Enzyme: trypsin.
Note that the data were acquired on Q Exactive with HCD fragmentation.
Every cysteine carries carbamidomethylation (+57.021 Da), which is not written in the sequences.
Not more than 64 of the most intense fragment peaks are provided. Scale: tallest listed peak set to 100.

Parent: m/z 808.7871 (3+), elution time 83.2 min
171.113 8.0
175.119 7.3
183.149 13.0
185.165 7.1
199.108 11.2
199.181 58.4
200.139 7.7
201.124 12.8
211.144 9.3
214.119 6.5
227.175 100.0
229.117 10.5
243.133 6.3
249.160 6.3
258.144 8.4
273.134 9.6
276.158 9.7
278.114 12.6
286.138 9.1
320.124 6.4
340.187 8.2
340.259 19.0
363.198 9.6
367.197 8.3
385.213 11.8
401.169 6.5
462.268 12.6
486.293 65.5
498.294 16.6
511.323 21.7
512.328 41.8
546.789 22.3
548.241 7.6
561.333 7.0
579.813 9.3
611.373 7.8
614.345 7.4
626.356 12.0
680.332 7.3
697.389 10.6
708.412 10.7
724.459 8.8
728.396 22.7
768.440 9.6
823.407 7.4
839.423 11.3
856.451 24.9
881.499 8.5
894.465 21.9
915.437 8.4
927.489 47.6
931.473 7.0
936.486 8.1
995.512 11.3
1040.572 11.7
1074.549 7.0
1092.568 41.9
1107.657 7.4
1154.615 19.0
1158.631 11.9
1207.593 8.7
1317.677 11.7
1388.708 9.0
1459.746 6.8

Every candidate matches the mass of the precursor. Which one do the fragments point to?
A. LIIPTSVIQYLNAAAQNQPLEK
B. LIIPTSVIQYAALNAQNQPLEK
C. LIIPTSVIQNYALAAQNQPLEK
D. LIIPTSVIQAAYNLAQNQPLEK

Choose D, LIIPTSVIQAAYNLAQNQPLEK. A count of matched b and y ions gives 10 for A, 11 for B, 10 for C and 14 for D.

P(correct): 99%
What each peak is: 171.113 is int PT-CO; 183.149 is int IP-CO; 199.108 is int PT; 199.181 is a2; 211.144 is int IP; 227.175 is b2; 243.133 is int LE; 258.144 is y2-H2O; 276.158 is y2; 278.114 is int YN; 286.138 is int PTS; 340.187 is int PLE; 340.259 is b3; 486.293 is y4; 498.294 is int PTSVI; 614.345 is y5; 724.459 is b7; 728.396 is y6; 839.423 is y7-NH3; 856.451 is y7; 927.489 is y8; 1040.572 is y9; 1154.615 is y10; 1317.677 is y11; 1388.708 is y12; 1459.746 is y13